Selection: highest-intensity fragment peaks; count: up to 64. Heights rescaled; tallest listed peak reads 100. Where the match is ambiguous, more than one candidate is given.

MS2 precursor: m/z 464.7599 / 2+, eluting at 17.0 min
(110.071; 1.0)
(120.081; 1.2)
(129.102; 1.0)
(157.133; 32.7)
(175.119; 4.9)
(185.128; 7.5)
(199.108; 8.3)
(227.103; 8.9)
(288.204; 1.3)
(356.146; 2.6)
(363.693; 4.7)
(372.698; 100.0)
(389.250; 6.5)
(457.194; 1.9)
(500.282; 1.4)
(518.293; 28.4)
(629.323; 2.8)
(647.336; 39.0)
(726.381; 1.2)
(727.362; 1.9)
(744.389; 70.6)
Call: ALPEETIR, high, 99%
Monoisotopic mass: 927.5025 Da
Error: +2.9 ppm
Matched intensity: 99%
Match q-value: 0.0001
Assigned peaks:
175.12,y1
288.20,y2
389.25,y3
518.29,y4
647.34,y5
744.39,y6
372.70,y6++
185.13,b2
500.28,y4-H2O
629.32,y5-H2O
726.38,y6-H2O
727.36,y6-NH3
363.69,y6-H2O++
157.13,a2
199.11,internal PE-CO
227.10,internal PE
356.15,internal PEE
457.19,internal PEET

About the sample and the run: Source organism: Akkermansia muciniphila ATCC BAA-835. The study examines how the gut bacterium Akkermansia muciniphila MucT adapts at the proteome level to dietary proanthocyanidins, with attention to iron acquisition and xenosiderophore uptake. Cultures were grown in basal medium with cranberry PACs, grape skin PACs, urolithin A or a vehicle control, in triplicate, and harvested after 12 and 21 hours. Recorded for this sample: strain: MucT (ATCC BAA-835); material: cells; medium: basal medium; treatment: vehicle control; time: 12 h. enzyme=trypsin. The fragmentation method was HCD, and the measurements were made on Orbitrap Exploris 480.